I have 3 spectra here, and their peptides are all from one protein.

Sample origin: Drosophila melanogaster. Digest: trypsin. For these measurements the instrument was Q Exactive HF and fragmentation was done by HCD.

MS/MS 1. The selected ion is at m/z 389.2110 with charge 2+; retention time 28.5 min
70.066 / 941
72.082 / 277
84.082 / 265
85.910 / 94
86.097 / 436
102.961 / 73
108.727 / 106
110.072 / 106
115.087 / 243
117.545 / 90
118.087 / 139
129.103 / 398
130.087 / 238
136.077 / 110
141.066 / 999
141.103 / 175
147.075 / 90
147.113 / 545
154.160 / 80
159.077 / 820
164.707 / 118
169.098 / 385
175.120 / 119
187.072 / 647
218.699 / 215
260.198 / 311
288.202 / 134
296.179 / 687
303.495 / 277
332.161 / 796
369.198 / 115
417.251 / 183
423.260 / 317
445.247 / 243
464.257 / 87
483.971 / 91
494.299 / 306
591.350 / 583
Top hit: ADPAYLK 99%
Fragment matches: {"imm. P": 70.066, "a2": 159.077, "int PAY": 332.161, "y5^2": 296.179, "b2": 187.072, "y5": 591.350, "y1": 147.113, "imm. L/I": 86.097, "y1-H2O": 129.103, "int PA": 169.098, "y3": 423.260, "y2": 260.198, "y4": 494.299, "imm. K-NH3": 84.082, "int PAYL": 445.247, "y1-NH3": 130.087, "int PA-CO": 141.103, "imm. Y": 136.077}

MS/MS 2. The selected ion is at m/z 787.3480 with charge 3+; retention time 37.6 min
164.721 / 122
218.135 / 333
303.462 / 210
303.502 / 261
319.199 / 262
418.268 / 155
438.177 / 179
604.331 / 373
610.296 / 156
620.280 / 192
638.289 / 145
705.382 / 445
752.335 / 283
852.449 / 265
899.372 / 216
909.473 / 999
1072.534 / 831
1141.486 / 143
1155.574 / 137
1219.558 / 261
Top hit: GNHESINM[Oxidation]NQM[Oxidation]YGFTGEVTAK 99%
Fragment matches: {"y9": 909.473, "y10": 1072.534, "y7": 705.382, "y6": 604.331, "b7": 752.335, "y8": 852.449, "y3": 319.199, "y11": 1219.558, "b8": 899.372, "b6-H2O": 620.280, "b4": 438.177, "y11^2": 610.296, "y4": 418.268, "b6": 638.289, "b10": 1141.486, "y11-CH4SO": 1155.574}

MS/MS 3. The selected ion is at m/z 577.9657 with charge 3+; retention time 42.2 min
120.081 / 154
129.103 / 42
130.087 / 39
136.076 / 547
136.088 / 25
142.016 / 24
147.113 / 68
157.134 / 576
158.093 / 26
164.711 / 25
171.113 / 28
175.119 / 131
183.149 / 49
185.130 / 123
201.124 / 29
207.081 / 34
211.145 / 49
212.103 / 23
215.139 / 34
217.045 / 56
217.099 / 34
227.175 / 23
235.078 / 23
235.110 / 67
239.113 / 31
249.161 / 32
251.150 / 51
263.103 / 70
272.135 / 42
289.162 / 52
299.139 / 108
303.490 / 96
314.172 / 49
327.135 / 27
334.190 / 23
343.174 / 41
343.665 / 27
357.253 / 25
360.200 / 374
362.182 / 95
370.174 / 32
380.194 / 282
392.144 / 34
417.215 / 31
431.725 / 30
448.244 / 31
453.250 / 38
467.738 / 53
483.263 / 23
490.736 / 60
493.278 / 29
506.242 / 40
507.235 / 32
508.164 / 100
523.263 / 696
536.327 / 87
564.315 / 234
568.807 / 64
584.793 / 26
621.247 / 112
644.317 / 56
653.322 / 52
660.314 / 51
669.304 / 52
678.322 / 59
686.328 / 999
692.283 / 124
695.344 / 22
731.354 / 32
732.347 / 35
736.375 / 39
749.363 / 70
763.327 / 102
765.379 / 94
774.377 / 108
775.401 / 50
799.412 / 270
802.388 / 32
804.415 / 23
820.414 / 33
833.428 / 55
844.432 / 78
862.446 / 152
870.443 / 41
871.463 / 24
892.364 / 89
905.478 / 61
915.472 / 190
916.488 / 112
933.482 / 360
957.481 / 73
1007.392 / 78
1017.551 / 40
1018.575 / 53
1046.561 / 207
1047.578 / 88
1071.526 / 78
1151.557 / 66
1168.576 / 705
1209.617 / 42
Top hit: AIELHPNSAIYYANR 99%
Fragment matches: {"y5": 686.328, "y10": 1168.576, "y4": 523.263, "a2": 157.134, "imm. Y": 136.076, "y3": 360.200, "b9": 933.482, "int ELH": 380.194, "y6": 799.412, "b5": 564.315, "b10": 1046.561, "b9-H2O": 915.472, "b8": 862.446, "y1": 175.119, "b2": 185.130, "int YY-CO": 299.139, "int ELH-H2O": 362.182, "y13-H2O^2": 765.379, "y9": 1071.526, "b8-H2O": 844.432, "y8": 957.481, "int YA": 235.110, "y10-NH3": 1151.557, "y11-H2O^2": 644.317, "a10": 1018.575, "y2": 289.162, "y5-NH3": 669.304, "y11^2": 653.322, "int LH": 251.150, "b3": 314.172, "y2-NH3": 272.135, "y7": 870.443, "y3-NH3": 343.174, "y4-NH3": 506.242, "int PNSA": 370.174, "b8^2": 431.725, "int IELH": 493.278, "y5^2": 343.665, "int YY": 327.135, "y1-NH3": 158.093, "y10^2": 584.793, "int PN": 212.103}

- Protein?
  protein-serine/threonine phosphatase (PpD3, Q9VH81).

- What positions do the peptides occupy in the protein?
  AIELHPNSAIYYANR (75-89), ADPAYLK (112-118), GNHESINMNQMYGFTGEVTAK (324-344).

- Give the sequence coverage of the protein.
  43 of 520 residues covered (8%).